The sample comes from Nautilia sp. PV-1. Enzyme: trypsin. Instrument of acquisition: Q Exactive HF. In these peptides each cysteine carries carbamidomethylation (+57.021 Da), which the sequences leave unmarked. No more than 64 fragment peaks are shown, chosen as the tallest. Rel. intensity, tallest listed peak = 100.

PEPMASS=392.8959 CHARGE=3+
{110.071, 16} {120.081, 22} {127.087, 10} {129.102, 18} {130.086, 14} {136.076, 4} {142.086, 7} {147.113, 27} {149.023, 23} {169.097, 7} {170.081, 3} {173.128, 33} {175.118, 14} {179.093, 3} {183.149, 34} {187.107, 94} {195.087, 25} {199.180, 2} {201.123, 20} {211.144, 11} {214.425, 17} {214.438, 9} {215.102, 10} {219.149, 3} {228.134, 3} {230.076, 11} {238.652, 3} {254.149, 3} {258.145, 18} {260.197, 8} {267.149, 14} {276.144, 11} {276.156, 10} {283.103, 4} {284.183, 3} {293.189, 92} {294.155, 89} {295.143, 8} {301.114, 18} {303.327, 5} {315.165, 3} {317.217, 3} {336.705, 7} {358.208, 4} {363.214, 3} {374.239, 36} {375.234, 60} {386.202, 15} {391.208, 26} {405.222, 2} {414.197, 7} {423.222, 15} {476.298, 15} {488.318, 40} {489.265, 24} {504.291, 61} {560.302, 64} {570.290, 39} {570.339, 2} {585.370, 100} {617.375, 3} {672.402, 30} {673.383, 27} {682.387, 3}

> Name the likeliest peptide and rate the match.
#1 HGVPIIADGGIK (prob. 0.99)

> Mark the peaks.
b3	294.155
y6	560.302
b5	504.291
y4	374.239
y1	147.113
y7	673.383
b4	391.208
b2	195.087
y5	489.265
internal ADGG	301.114
y1-18	129.102
Imm-H	110.071
a5	476.298
y1-17	130.086
b3-18	276.144
internal DGG	230.076
y2	260.197
internal GVP	254.149
b6	617.375
y3	317.217
a4	363.214
internal GGI	228.134